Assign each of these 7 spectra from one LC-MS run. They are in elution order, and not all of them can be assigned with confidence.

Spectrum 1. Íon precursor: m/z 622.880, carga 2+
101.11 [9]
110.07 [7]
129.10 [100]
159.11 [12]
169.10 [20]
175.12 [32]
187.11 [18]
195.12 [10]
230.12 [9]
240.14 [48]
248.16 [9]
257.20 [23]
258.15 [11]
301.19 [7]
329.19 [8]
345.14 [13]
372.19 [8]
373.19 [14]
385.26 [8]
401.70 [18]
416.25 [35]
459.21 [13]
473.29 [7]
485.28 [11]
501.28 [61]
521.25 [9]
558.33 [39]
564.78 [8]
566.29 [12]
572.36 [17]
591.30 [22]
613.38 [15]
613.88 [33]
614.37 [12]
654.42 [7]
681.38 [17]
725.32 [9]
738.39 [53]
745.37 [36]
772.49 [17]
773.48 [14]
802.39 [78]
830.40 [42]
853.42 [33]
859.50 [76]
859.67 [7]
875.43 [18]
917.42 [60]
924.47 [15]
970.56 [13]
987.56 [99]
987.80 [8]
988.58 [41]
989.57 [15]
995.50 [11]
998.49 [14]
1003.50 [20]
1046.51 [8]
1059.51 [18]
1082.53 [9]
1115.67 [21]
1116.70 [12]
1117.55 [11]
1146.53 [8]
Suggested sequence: KKQSSIVQAVR isolated at M+1 (confidence 99%)
Modifications: none | Formula: C53H98N18O16 | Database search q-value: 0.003
Peaks accounted for:
101.11	a1
175.12	y1
257.20	b2
385.26	b3
473.29	y4
485.28	y9-H2O²⁺
558.33	y10²⁺
572.36	y5
613.38	parent-H2O²⁺
613.88	parent-NH3²⁺
772.49	y7
859.50	y8
970.56	b9
987.56	y9
1115.67	y10

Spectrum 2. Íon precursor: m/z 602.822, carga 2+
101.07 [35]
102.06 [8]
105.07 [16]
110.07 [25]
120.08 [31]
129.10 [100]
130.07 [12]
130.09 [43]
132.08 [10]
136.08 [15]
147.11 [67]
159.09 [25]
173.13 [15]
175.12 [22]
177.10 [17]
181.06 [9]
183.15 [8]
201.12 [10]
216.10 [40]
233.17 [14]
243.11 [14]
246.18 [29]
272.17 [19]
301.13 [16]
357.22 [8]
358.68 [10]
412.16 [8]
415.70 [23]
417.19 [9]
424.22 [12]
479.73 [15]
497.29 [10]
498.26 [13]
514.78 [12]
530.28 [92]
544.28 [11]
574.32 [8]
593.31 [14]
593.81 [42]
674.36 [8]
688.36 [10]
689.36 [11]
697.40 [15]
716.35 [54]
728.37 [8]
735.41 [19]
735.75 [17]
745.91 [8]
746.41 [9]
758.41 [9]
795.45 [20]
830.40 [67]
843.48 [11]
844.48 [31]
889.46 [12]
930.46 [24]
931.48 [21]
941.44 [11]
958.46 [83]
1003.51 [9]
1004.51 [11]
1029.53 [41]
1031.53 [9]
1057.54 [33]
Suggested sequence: REMIWNQVK isolated at M+1 (confidence 99%)
Modifications: none | Formula: C53H86N16O14S | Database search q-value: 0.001
Peaks accounted for:
101.07	Q immonium
102.06	E immonium
129.10	y1-H2O
130.09	y1-NH3
147.11	y1
159.09	W immonium
243.11	internal NQ
246.18	y2
301.13	internal WN
357.22	y3-NH3
358.68	b5²⁺
415.70	b6²⁺
417.19	b3
479.73	b7²⁺
530.28	b4
593.31	parent-H2O²⁺
593.81	parent-NH3²⁺
674.36	y5
688.36	a5
689.36	a5 iso1
716.35	b5
830.40	b6
930.46	a7
941.44	b7-NH3
958.46	b7
1029.53	y8-H2O
1057.54	b8

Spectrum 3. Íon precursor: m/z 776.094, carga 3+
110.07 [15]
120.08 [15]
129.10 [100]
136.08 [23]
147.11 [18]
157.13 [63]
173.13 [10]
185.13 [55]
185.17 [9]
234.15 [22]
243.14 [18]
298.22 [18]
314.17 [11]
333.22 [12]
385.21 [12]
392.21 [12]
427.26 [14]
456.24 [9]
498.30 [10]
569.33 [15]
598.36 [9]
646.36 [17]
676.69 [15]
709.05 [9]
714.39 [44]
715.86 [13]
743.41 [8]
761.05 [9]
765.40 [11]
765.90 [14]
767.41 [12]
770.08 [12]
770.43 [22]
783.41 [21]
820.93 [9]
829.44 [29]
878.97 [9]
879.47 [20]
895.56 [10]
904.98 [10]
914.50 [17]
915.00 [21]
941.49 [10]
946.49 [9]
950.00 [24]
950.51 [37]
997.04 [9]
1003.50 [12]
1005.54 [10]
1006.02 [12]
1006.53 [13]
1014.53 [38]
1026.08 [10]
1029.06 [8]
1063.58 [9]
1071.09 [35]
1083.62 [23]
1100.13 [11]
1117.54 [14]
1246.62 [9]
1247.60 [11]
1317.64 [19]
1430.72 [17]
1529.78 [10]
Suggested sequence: AIIEAAVKVIAENGYHNAQVSK isolated at M+1 (confidence 99%)
Modifications: none | Formula: C103H169N29O32 | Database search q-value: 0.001
Peaks accounted for:
110.07	H immonium
129.10	y1-H2O
136.08	Y immonium
147.11	y1
157.13	a2
185.13	b2
234.15	y2
243.14	internal IE
298.22	b3
314.17	internal IEA
333.22	y3
385.21	internal IEAA
392.21	y7²⁺
427.26	b4
498.30	b5
569.33	b6
646.36	y6
676.69	y19³⁺
714.39	y20³⁺
715.86	y13²⁺
765.40	y14²⁺
765.90	y14²⁺ iso1
770.08	parent-NH3³⁺
783.41	y7
820.93	y15-NH3²⁺
829.44	y15²⁺
878.97	y16²⁺
879.47	y16²⁺ iso1
895.56	b9
914.50	y17²⁺
915.00	y17²⁺ iso1
941.49	y18-NH3²⁺
946.49	y8
950.00	y18²⁺
950.51	y18²⁺ iso1
997.04	b19²⁺
1003.50	y9
1005.54	y19-H2O²⁺
1006.02	y19-NH3²⁺
1014.53	y19²⁺
1071.09	y20²⁺
1117.54	y10
1317.64	y12
1430.72	y13
1529.78	y14

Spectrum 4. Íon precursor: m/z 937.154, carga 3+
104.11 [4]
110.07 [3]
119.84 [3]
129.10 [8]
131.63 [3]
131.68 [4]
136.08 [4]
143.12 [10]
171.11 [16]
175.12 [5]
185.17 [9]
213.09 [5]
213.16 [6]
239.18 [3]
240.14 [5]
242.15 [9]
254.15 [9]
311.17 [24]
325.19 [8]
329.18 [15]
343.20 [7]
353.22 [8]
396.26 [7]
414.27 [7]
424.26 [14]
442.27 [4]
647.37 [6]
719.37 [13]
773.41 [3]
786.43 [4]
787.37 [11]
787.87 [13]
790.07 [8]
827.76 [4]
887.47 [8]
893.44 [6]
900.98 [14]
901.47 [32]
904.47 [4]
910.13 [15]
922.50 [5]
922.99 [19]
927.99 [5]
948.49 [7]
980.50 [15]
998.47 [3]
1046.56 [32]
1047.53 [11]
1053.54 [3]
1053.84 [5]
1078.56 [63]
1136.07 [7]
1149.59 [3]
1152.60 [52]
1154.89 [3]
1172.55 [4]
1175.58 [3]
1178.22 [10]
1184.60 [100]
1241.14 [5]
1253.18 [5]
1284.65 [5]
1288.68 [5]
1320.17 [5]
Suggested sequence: AVASLPDPVGEVESM(ox)W(ox)LRPNGLQVGR (confidence 35%)
Peaks accounted for:
143.12	a2
171.11	b2
175.12	y1
213.09	internal PD
242.15	b3
254.15	internal PVG
311.17	b4-H2O
329.18	b4
414.27	a5
424.26	b5-H2O
442.27	b5
773.41	y13²⁺
887.47	y15²⁺
948.49	y17-CH4SO²⁺
980.50	y17²⁺
1046.56	y19-CH4SO²⁺
1078.56	y19²⁺
1136.07	y20²⁺
1152.60	y21-CH4SO²⁺
1184.60	y21²⁺
1241.14	y22²⁺
1284.65	y23²⁺
1320.17	y24²⁺

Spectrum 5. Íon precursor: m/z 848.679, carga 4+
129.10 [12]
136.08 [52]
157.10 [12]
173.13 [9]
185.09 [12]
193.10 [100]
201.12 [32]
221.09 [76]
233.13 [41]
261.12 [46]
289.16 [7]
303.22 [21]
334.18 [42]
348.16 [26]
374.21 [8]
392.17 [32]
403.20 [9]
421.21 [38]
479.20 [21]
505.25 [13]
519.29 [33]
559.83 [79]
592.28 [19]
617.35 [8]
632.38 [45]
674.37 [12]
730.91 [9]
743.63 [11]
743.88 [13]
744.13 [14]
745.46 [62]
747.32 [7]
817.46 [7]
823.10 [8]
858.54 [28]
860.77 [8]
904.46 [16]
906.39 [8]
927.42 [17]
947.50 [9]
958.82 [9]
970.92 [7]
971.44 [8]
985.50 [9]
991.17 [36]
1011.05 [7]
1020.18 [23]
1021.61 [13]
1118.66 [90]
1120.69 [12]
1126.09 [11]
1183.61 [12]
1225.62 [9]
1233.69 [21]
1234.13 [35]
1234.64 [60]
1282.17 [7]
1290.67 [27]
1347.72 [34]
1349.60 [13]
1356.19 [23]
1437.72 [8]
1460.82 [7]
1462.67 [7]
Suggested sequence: unidentified

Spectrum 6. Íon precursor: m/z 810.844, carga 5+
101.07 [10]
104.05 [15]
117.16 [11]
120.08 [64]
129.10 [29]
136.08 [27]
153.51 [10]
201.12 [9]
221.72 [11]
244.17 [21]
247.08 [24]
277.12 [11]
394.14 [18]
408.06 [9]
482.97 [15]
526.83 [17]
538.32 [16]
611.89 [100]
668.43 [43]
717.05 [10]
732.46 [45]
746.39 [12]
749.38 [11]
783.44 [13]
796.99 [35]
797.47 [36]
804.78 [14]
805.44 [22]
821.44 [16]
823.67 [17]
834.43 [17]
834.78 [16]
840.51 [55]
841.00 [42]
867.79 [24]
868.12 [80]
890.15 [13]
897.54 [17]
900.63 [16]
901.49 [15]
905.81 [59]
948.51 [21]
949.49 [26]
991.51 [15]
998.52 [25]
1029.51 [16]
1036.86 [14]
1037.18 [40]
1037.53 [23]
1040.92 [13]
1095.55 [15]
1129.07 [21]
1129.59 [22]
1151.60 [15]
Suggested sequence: LPVLDPSTPQEAKDM(ox)TVAAFELSEQLGLPVILRPTTR isolated at M+1 (confidence 70%) or LPVLDP(ox)STPQEAKDMTVAAFELSEQLGLPVILRPTTR isolated at M+1 (confidence 15%)
The peaks do not settle the modification site.
Peaks accounted for for the first candidate:
101.07	Q immonium
104.05	M immonium
120.08	F immonium
526.83	y9²⁺
538.32	b5
611.89	y11²⁺
668.43	y12²⁺
732.46	y13²⁺
746.39	b14²⁺
796.99	y14²⁺
805.44	b8-H2O
840.51	y15²⁺
1129.07	b21²⁺

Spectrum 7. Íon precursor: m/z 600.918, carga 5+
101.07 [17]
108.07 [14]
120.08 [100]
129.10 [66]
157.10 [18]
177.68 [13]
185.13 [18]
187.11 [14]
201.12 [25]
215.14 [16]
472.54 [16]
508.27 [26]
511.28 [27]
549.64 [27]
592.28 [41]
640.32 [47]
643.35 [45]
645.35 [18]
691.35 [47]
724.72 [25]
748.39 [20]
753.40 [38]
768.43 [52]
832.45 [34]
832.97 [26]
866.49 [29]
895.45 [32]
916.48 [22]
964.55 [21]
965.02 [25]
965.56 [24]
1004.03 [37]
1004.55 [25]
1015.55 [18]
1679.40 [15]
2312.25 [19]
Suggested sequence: KYN(deam)GQVFGVEDVQDVVEKVLIEAGHAR (confidence 85%)
Modifications: deamidation on N3 | Formula: C133H210N36O43
Peaks accounted for:
101.07	Q immonium
120.08	F immonium
129.10	internal GV-CO
157.10	internal GV
511.28	y5
592.28	b5
640.32	y6
691.35	b6
753.40	y7
768.43	y14²⁺
832.45	y15²⁺
866.49	y8
965.56	y9
1004.03	y18²⁺

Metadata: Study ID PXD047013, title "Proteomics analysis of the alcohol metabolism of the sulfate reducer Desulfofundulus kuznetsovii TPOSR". Organism: Desulfofundulus sp. TPOSR. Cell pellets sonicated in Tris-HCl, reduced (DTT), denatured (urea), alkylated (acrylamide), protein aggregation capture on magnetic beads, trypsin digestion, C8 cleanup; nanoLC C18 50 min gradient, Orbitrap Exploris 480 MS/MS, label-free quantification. Sample conditions: strain: TPOSR (DSM 110707); genome: GCF_011393055.1; material: cells; treatment: lactate (20 mM) as electron donor; time: mid-exponential phase. Protease: trypsin. Acquisition details: instrument Orbitrap Exploris 480, fragmentation HCD.